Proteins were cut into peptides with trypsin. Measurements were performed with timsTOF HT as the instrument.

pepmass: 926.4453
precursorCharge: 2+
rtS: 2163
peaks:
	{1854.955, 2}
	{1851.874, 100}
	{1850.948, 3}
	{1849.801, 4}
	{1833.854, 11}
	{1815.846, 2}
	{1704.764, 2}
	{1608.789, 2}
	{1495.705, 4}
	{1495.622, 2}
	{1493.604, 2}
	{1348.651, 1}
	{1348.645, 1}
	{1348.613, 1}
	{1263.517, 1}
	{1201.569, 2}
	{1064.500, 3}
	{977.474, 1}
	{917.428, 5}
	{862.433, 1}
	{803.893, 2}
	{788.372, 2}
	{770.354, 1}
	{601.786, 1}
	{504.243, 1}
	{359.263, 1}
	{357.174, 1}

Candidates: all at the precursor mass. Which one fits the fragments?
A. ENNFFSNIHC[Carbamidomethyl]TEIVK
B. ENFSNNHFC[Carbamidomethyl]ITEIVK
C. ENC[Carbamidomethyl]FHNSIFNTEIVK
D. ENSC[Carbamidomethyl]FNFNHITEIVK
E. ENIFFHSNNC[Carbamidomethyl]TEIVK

E: ENIFFHSNNC[Carbamidomethyl]TEIVK. Matched ions (b and y): 4 for A, 4 for B, 4 for C, 4 for D and 12 for E.

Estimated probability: 0.99
Annotation: 357.174 b3, 359.263 y3, 504.243 b4, 770.354 b6-H2O, 788.372 b6, 917.428 precursor-H2O²⁺, 977.474 y8, 1064.500 y9, 1201.569 y10, 1263.517 b10, 1348.645 y11, 1493.604 b12, 1495.705 y12, 1608.789 y13, 1851.874 precursor